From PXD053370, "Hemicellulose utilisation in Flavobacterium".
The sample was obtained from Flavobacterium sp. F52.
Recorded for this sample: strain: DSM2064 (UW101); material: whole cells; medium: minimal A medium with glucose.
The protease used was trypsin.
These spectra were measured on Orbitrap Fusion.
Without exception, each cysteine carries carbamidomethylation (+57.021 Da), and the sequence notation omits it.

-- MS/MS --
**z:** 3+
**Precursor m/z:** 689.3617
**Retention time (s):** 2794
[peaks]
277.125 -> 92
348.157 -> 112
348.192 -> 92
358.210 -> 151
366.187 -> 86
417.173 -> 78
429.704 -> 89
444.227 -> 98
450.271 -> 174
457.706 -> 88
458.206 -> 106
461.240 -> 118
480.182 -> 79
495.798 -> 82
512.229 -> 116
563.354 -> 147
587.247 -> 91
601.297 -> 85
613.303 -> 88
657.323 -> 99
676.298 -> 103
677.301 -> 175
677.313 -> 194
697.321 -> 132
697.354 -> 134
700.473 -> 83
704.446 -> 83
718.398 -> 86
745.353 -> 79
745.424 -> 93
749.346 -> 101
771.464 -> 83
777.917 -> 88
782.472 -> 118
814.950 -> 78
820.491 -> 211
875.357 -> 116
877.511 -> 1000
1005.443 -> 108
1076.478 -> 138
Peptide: GAAEFEAISEALGGSLIFVGK
Probability: 90%
Modified residues: none
Formula: C94H148N22O30
Calculated monoisotopic mass: 2065.0732 Da
Mass error: -4.8 ppm
Backbone bonds with an ion: 7 of 20
Precursor neutral mass: 2065.063 Da
Residues whose order the peaks leave open: G1-A7, I8-E10, G14-L16, F18-K21
Explained peaks:
877.511 → y9
820.491 → y8
450.271 → y4
563.354 → y5
1076.478 → b11
461.240 → FEAI internal
348.157 → AEF internal
1005.443 → b10
458.206 → b5-H2O
676.298 → b7
587.247 → b6-H2O
495.798 → y10++